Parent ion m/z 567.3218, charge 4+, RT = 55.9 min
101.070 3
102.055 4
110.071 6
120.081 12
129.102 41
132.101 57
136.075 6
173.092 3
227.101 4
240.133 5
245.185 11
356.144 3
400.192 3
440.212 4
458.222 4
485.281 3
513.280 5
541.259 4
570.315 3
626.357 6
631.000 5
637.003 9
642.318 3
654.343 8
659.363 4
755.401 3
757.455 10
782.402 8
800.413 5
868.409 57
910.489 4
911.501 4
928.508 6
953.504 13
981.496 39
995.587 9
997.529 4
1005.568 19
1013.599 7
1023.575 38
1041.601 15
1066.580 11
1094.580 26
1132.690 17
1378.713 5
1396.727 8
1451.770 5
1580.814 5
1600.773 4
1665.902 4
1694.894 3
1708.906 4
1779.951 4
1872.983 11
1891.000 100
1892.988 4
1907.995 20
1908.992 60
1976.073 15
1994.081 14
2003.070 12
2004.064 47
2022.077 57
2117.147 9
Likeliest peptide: EAKETLQKLPEEIQRDILL
Match probability: 99%
PTMs: none
Calculated mass: 2265.2580 Da
Precursor error: +0.0 ppm
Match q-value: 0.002
Neutral mass: 2265.258 Da
Residues whose order the peaks leave open: E1-E4, T5-Q7, L9-E12, Q14-D16
Labelled peaks:
101.07 → immonium Q
102.06 → a(1)+
132.10 → y(1)+
173.09 → a(2)+
227.10 → int. PE
245.19 → y(2)+
356.14 → int. PEE
400.19 → int. QRD
440.21 → b(4)-H2O+
458.22 → b(4)+
513.28 → int. IQRD
541.26 → b(5)-H2O+
637.00 → b(16)+++
654.34 → b(6)-H2O+
755.40 → b(13)++
757.46 → y(6)+
782.40 → b(7)-H2O+
800.41 → b(7)+
910.49 → b(8)-H2O+
928.51 → b(8)+
1023.58 → b(9)-H2O+
1378.71 → b(12)-H2O+
1396.73 → b(12)+
1891.00 → b(16)-H2O+
1908.99 → b(16)+
1994.08 → a(17)+
2004.06 → b(17)-H2O+
2022.08 → b(17)+
2117.15 → b(18)-H2O+

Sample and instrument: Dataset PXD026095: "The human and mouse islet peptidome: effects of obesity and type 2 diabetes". The study covers Homo sapiens and Mus musculus. Protease: none. Analysis was carried out on Q Exactive.